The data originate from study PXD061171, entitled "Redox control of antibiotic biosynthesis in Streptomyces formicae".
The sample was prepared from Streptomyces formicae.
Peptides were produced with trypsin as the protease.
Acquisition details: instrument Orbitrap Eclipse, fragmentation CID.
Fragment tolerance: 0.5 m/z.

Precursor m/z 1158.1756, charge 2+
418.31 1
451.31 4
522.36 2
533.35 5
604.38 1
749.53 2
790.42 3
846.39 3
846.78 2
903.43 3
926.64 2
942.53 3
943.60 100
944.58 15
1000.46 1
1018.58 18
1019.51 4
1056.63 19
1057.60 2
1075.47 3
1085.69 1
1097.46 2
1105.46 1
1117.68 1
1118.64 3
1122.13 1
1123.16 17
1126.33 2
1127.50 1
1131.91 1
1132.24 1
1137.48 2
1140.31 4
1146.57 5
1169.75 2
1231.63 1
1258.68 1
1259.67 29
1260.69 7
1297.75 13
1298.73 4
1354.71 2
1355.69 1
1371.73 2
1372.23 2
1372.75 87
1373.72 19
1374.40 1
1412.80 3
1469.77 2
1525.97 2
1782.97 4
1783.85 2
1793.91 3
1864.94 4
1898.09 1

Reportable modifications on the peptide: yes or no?
Yes (a TMTpro tag on the N-terminus and a TMTpro tag on K17).

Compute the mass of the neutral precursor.
2314.337 Da, calculated as (m/z − 1.00728) × 2.

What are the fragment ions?
y6+ (943.60) | b11+ (1372.75) | b10+ (1259.67) | y7+ (1056.63) | b11+ isotope (1373.72) | b7+ (1018.58) | y6+ isotope (944.58) | y10+ (1297.75) | b10+ isotope (1260.69) | b9+ (1146.57) | b2+ (533.35) | b7+ isotope (1019.51) | y10+ isotope (1298.73) | b16+ (1864.94) | y1+ (451.31) | y15+ (1782.97) | b5+ (790.42) | a9+ (1118.64) | b6+ (903.43) | y5+ (846.39) | y11+ (1412.80) | b8+ (1075.47) | b15+ (1793.91) | y4+ (749.53) | b11-H2O+ (1354.71) | y8+ (1169.75) | y15+ isotope (1783.85) | y2+ (522.36) | b12+ (1469.77) | b7-H2O+ (1000.46) | b1+ (418.31) | b11-H2O+ isotope (1355.69)

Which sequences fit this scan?
[TMTpro]-LDAGELDGAILPPNLAK[TMTpro]
Posterior probability: 0.99
Other candidates: -

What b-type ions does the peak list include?
b1, b2, b5, b6, b7, b8, b9, b10, b11, b12, b15 and b16.